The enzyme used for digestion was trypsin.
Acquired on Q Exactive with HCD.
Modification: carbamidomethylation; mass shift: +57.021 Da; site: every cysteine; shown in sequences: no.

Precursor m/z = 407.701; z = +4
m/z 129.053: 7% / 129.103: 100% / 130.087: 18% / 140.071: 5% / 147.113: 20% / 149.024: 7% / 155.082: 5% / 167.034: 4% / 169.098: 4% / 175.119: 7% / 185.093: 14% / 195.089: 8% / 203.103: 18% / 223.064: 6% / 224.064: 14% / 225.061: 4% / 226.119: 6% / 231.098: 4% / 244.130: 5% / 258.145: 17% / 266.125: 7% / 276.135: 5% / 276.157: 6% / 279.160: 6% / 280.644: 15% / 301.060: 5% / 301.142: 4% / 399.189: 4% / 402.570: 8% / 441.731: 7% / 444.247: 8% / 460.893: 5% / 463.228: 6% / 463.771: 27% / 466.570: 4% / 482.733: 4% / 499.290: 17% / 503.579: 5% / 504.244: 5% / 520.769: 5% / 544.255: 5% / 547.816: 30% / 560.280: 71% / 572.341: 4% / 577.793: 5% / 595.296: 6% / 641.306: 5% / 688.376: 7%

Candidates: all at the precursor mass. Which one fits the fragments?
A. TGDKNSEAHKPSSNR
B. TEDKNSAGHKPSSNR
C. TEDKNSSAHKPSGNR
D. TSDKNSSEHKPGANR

TEDKNSAGHKPSSNR, option B.

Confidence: 99%
Marked peaks:
175.119 → y1
463.228 → y4
560.280 → y5
280.644 → y5²⁺
688.376 → y6
441.731 → y8²⁺
520.769 → y10²⁺
577.793 → y11²⁺
466.570 → y13³⁺
231.098 → b2
203.103 → a2
266.125 → int AGH